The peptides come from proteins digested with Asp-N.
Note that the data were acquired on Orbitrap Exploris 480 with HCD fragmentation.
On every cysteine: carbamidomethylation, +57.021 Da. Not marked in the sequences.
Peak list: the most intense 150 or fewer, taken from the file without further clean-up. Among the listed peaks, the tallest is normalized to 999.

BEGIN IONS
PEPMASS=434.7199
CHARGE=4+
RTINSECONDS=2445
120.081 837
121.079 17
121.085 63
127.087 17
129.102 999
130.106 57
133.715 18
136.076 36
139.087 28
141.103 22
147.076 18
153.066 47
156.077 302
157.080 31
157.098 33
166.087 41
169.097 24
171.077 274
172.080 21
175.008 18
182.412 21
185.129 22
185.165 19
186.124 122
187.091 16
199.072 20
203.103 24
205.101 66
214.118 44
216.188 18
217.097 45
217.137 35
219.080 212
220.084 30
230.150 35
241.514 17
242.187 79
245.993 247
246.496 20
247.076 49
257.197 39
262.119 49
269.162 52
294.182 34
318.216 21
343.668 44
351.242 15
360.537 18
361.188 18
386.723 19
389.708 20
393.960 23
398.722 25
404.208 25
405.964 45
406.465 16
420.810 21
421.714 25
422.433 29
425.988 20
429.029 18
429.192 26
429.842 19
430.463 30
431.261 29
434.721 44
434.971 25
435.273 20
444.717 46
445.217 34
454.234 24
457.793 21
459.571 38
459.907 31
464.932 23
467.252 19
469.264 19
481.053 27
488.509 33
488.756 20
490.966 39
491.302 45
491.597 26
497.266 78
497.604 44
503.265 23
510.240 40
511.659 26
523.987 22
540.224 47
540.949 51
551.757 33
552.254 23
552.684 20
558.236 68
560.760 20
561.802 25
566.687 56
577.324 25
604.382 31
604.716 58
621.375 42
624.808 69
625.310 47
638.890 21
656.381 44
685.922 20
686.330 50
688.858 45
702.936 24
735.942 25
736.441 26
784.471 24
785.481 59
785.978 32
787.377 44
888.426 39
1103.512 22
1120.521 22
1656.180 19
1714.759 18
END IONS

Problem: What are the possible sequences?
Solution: {"DMLKKTMTTKECLH": 0.99}

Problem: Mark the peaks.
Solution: 156.077 is y1; 219.080 is a2; 497.266 is y12+++; 624.808 is y10++; 558.236 is y4; 269.162 is y2; 540.949 is y13+++; 686.330 is y5; 247.076 is b2; 540.224 is y4-H2O; 625.310 is y10++ 13C; 444.717 is y7++; 688.858 is y11++; 405.964 is y13++++; 787.377 is y6; 434.721 is p++++; 497.604 is y12+++ 13C; 343.668 is y5++; 510.240 is y8++; 888.426 is y7; 459.571 is y11+++; 445.217 is y7++ 13C; 551.757 is y9-H2O++; 157.080 is y1 13C; 459.907 is y11+++ 13C; 220.084 is a2 13C; 430.463 is p-NH3++++; 429.192 is y3; 434.971 is p++++ 13C; 552.254 is y9-H2O++ 13C; 1120.521 is y9; 560.760 is y9++